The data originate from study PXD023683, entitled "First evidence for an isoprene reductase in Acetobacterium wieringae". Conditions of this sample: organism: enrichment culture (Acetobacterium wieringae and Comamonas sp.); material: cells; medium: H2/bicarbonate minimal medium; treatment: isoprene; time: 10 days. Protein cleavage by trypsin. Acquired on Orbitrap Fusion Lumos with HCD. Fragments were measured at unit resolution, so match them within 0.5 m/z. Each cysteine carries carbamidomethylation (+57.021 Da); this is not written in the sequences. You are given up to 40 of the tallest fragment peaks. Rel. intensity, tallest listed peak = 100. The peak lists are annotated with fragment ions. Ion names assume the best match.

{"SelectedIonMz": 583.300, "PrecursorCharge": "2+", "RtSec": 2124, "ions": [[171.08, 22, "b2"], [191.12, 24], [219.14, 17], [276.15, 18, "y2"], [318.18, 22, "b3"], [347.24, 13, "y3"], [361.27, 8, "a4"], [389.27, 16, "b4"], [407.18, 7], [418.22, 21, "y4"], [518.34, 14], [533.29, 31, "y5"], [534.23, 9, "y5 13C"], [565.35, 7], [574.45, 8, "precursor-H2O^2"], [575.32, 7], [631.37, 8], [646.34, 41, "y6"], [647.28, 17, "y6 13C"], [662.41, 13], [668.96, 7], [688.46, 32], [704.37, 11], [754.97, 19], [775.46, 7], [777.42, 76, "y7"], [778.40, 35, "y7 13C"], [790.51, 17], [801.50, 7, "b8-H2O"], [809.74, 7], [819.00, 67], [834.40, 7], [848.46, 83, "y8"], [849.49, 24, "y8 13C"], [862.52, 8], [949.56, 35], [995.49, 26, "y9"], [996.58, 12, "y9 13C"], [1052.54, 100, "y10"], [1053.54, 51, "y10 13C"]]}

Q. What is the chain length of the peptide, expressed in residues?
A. 11 residues long.

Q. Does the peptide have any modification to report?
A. Nope.

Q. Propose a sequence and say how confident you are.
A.
#1 IGFAMIDAAEK (prob. 0.99)

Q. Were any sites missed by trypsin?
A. No.

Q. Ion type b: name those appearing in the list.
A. b2, b3 and b4.